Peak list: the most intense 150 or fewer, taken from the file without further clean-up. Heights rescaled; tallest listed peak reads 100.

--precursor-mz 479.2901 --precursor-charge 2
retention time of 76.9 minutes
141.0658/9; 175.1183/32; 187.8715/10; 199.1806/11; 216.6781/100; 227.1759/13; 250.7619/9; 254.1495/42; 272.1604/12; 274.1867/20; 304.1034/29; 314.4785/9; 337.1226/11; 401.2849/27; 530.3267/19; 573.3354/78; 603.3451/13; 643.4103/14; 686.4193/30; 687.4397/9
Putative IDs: {"GTLLGDILR": 0.98}
Molecular formula: C42H76N12O13; Calculated monoisotopic mass: 956.5655 Da; Mass error: +0.2 ppm; Explained intensity: 51%; Bond coverage: 4 of 8
Peak identities: 175.1183 = y1 | 401.2849 = y3 | 573.3354 = y5 | 686.4193 = y6 | 272.1604 = b3 | 141.0658 = b2-H2O | 254.1495 = b3-H2O | 199.1806 = internal LL-CO | 227.1759 = internal LL

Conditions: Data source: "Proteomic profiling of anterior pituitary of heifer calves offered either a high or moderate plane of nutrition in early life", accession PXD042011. Taxon: Bos taurus. Experimental condition: material: anterior pituitary; treatment: high plane of nutrition; time: 21 weeks of age. Proteins were digested with trypsin. Tandem mass spectra were obtained on Q Exactive HF by means of HCD fragmentation.